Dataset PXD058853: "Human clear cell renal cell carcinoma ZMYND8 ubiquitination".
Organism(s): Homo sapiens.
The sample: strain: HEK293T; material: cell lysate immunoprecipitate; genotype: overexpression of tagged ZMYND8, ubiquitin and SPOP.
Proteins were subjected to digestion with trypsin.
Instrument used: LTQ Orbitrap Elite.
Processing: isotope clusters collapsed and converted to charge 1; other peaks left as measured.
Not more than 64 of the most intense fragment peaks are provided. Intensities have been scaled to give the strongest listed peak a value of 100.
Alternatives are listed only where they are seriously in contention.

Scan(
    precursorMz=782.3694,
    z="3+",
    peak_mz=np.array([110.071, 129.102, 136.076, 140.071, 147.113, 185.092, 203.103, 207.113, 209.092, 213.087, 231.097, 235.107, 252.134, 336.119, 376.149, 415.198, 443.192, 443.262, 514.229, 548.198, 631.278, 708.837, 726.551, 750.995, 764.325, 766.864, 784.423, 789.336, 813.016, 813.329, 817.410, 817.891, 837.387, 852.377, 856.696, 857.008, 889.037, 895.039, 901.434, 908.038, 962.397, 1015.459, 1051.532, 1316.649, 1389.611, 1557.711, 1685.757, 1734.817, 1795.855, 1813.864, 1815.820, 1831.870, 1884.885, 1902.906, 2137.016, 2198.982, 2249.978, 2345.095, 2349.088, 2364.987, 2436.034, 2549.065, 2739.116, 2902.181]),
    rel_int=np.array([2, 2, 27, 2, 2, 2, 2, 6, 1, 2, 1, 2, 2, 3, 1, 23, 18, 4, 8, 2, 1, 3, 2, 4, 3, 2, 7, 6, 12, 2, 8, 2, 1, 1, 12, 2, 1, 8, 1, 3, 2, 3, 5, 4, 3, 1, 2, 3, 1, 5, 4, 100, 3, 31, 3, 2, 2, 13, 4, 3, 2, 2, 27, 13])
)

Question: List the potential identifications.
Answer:
- (pyro)-QPAYAPTTTDHQPHPNYPAQK (prob. 99%)

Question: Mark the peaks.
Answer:
110.07 → imm H
129.10 → y1-H2O+
136.08 → imm Y
147.11 → y1+
185.09 → int(TT-H2O)
203.10 → int(TT)
207.11 → int(AY-CO)
209.09 → b2+
235.11 → int(AY)
252.13 → a3+
415.20 → a4+
443.19 → b4+
443.26 → y4+
514.23 → b5+
766.86 → y13++
1051.53 → y9+
1316.65 → y11+
1734.82 → y15+
1813.86 → y16-H2O+
1831.87 → y16+
1884.89 → y17-H2O+
1902.91 → y17+
2137.02 → y19+
2198.98 → b20+
2345.10 → parent+

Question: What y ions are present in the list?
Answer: y1, y4, y9, y11, y13, y15, y16, y17 and y19.